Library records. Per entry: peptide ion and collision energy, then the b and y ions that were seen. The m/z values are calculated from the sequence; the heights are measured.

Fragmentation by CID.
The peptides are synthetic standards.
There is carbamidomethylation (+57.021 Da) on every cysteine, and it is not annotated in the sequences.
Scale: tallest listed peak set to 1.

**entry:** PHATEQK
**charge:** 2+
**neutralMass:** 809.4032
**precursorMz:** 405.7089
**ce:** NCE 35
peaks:
* 147.113 -> 0.069 y1
* 204.106 -> 0.003 b4++
* 235.119 -> 0.789 b2
* 253.134 -> 0.003 y4++
* 275.171 -> 0.333 y2
* 306.156 -> 0.049 b3
* 332.656 -> 0.017 b6++
* 357.182 -> 0.688 y6++
* 407.204 -> 0.002 b4
* 505.262 -> 0.128 y4
* 536.246 -> 0.431 b5
* 576.299 -> 1.000 y5
* 664.305 -> 0.157 b6
* 713.358 -> 0.106 y6

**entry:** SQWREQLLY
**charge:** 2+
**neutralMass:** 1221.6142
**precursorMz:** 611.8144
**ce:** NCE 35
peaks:
* 182.081 -> 0.029 y1
* 216.098 -> 0.021 b2
* 295.165 -> 0.107 y2
* 344.164 -> 0.003 b5++
* 402.177 -> 0.010 b3
* 408.193 -> 0.025 b6++
* 408.249 -> 0.025 y3
* 411.229 -> 0.003 y6++
* 464.735 -> 0.218 b7++
* 504.269 -> 0.055 y7++
* 521.277 -> 1.000 b8++
* 536.308 -> 0.014 y4
* 558.278 -> 0.056 b4
* 568.298 -> 0.009 y8++
* 665.350 -> 0.008 y5
* 687.321 -> 0.019 b5
* 815.379 -> 0.069 b6
* 821.452 -> 0.018 y6
* 928.464 -> 0.250 b7
* 1007.531 -> 0.057 y7
* 1041.548 -> 0.120 b8

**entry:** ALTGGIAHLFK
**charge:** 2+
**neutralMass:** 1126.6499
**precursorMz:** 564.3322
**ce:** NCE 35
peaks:
* 185.128 -> 0.046 b2
* 286.176 -> 0.050 b3
* 294.181 -> 0.096 y2
* 308.184 -> 0.001 y5++
* 343.198 -> 0.009 b4
* 364.726 -> 0.003 y6++
* 393.237 -> 0.021 y7++
* 400.219 -> 0.028 b5
* 407.265 -> 0.064 y3
* 421.748 -> 0.056 y8++
* 472.272 -> 1.000 y9++
* 491.279 -> 0.005 b10++
* 513.303 -> 0.050 b6
* 528.814 -> 0.092 y10++
* 544.324 -> 0.113 y4
* 584.340 -> 0.024 b7
* 615.361 -> 0.241 y5
* 721.399 -> 0.078 b8
* 728.445 -> 0.062 y6
* 785.467 -> 0.133 y7
* 834.483 -> 0.139 b9
* 842.488 -> 0.256 y8
* 943.536 -> 0.357 y9
* 981.552 -> 0.114 b10
* 1056.620 -> 0.002 y10